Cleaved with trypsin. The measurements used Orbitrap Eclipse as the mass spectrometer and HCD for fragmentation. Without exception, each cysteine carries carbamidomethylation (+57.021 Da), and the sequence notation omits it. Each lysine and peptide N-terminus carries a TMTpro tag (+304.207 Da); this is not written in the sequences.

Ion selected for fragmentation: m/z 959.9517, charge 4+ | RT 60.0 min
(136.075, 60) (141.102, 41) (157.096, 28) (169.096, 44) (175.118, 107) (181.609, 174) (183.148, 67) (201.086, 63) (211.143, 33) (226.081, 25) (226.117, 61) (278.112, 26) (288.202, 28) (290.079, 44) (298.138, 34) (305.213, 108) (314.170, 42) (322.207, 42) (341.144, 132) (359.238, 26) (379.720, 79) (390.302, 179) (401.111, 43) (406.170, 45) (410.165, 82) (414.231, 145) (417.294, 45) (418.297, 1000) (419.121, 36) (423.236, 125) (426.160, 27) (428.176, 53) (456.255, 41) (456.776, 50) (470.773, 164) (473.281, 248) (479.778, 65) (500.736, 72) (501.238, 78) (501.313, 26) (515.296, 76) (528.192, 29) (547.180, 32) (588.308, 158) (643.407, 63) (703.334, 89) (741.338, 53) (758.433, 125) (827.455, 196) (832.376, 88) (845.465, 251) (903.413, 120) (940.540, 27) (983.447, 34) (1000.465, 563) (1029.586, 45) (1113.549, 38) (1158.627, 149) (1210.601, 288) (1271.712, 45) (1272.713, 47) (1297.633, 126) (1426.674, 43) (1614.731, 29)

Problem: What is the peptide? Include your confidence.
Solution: IPQDSIAEIYNQCEEQGMESPLPAEDDNAIR [0.99]

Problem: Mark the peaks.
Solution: 418.297: b1 | 1000.465: y9 | 1210.601: y11 | 845.465: b5 | 473.281: y4 | 827.455: b5-H2O | 390.302: a1 | 588.308: y5 | 1158.627: b8 | 341.144: internal PQD | 1297.633: y12 | 758.433: b4 | 903.413: y8 | 305.213: intact tag | 175.118: y1 | 703.334: y6 | 832.376: y7 | 501.238: y9²⁺ isotope | 500.736: y9²⁺ | 183.148: internal PL-CO | 643.407: b3 | 201.086: internal AE | 226.117: internal PQ | 136.075: immonium Y | 428.176: internal PQDS | 1272.713: b9 isotope | 1029.586: b7 | 1271.712: b9 | 406.170: internal YNQ | 290.079: internal CE | 169.096: internal PA | 1426.674: y13 | 401.111: internal CEE-H2O | 314.170: internal IAE | 141.102: internal PA-CO | 456.255: y4-NH3 | 1113.549: y10 | 419.121: internal CEE | 983.447: y9-NH3 | 298.138: internal PAE | 211.143: internal PL | 547.180: internal QCEE | 528.192: internal PAEDD | 1614.731: y15 | 288.202: y2 | 940.540: b6-H2O | 278.112: internal YN | 359.238: y3

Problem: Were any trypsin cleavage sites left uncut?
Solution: No.

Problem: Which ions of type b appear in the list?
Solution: b1, b3, b4, b5, b7, b8 and b9.

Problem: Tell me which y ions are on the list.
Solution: y1, y2, y3, y4, y5, y6, y7, y8, y9, y10, y11, y12, y13 and y15.

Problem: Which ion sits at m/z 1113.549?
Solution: The ion observed at m/z 1113.549 is y10. It represents the last 10 residues (LPAEDDNAIR), charge 1+.